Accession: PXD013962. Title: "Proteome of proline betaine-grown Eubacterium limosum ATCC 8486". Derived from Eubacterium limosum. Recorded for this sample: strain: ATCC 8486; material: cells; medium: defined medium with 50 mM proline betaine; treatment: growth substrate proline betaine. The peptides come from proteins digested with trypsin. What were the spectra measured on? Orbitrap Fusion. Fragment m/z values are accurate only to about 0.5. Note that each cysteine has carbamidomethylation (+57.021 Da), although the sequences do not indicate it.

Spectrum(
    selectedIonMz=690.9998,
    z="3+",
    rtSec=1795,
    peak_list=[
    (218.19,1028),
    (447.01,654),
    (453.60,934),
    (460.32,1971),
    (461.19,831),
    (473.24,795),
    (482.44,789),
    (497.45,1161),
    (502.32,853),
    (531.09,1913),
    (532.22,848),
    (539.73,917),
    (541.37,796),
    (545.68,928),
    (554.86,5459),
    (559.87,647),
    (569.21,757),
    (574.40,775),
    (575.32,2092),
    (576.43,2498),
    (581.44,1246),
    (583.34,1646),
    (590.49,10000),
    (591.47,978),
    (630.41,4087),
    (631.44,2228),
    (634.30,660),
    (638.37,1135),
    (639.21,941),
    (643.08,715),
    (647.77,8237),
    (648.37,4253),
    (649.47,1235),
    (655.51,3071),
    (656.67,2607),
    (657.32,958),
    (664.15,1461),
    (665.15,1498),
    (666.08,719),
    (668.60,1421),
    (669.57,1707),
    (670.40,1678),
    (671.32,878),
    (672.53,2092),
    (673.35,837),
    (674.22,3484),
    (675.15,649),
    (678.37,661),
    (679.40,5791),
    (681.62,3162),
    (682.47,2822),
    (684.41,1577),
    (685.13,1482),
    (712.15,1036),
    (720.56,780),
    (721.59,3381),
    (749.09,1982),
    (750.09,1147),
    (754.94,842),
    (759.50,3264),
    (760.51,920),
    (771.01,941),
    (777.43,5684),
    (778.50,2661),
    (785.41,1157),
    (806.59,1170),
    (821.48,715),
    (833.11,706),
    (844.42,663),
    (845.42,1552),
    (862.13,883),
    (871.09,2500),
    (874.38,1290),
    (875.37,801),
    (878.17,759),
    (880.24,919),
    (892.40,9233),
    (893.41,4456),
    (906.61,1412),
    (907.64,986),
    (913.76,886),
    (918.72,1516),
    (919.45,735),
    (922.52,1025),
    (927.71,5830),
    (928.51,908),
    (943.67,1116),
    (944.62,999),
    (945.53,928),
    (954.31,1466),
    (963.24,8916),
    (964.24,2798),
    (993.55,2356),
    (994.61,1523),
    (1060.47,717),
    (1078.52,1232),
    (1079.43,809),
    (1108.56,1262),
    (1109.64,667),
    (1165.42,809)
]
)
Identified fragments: y2 = 218.19, y4 or b4 = 460.32, y9-H2O^2+ = 473.24, y9^2+ = 482.44, b9^2+ = 497.45, y10^2+ = 539.73, b10^2+ = 554.86, y11-H2O^2+ = 574.40, y5 = 575.32, b11-H2O^2+ = 581.44, y11^2+ = 583.34, b11^2+ = 590.49, b6 = 630.41, b6 isotope = 631.44, b12^2+ = 647.77, p-H2O^3+ = 685.13, y13^2+ = 721.59, b14^2+ = 749.09, b7 = 759.50, b7 isotope = 760.51, y14^2+ = 771.01, y7 = 777.43, y7 isotope = 778.50, y15^2+ or b15^2+ = 806.59, b16^2+ or y16-H2O^2+ = 871.09, y8-H2O = 874.38, y16^2+ = 880.24, y8 = 892.40, y8 isotope = 893.41, b8 = 906.61, b8 isotope = 907.64, b17^2+ = 927.71, b18^2+ = 963.24, b9 = 993.55, b9 isotope = 994.61, y10-H2O = 1060.47, y10 = 1078.52, y10 isotope = 1079.43, b10 = 1108.56, b10 isotope = 1109.64, y11 = 1165.42
Peptide: KALFAVEFSDADSDDEIAK - very strong
Elemental formula: C91H139N21O34 | Theoretical neutral mass: 2069.9793 Da | Mass error: -0.8 ppm | Bond coverage: 12 of 18 | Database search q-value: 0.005 | Measured neutral mass: 2069.978 Da | Specificity: one end was not made by the enzyme